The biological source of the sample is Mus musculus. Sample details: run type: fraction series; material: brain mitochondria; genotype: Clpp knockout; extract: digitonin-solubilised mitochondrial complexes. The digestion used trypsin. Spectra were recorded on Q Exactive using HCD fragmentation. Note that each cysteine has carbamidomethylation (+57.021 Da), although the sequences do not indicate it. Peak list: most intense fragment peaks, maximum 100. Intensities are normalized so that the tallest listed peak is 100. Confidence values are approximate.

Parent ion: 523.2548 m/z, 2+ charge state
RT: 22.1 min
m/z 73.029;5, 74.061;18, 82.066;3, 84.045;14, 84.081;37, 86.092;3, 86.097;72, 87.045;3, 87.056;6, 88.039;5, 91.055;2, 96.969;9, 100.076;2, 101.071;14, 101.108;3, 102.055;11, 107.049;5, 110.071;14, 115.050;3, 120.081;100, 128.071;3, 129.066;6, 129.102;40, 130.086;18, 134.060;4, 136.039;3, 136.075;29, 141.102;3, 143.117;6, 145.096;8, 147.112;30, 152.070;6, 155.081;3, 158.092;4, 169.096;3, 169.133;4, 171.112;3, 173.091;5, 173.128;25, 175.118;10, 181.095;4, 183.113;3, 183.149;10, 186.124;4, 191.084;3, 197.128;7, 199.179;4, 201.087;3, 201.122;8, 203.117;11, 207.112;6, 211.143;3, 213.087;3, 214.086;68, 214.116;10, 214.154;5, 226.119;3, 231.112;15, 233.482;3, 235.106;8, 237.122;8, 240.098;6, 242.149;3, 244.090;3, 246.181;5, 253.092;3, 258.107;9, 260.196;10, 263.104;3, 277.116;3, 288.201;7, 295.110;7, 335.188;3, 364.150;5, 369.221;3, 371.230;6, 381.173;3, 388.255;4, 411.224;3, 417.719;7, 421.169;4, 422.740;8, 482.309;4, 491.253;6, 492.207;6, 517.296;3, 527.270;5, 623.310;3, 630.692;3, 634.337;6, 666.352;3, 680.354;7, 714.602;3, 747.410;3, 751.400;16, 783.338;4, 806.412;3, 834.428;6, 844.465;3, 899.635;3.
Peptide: FM[Oxidation]AYEQIK
Estimated confidence: 99%
Close rivals: -
Modified residues: oxidation on M2 | Chemical formula: C48H72N10O14S | Theoretical neutral mass: 1044.4950 Da | Precursor mass error: +0.0 ppm | Bonds covered: 6 of 7 | Taxon: Mus musculus | Order taken from the database: F1-M2
What each peak is:
120.081  F immonium
86.097  L/I immonium
129.102  y1-18
84.081  K-17 immonium
147.112  y1
136.075  Y immonium
130.086  y1-17
751.400  y6
231.112  b2-64
101.071  Q immonium
84.045  E-18 immonium
102.055  E immonium
260.196  y2
680.354  y5
295.110  b2
371.230  y3-17
492.207  int(AYEQ)
491.253  parent-64^2
834.428  y7-64
364.150  int(AYE)
388.255  y3
421.169  int(YEQ)
517.296  y4
101.108  K immonium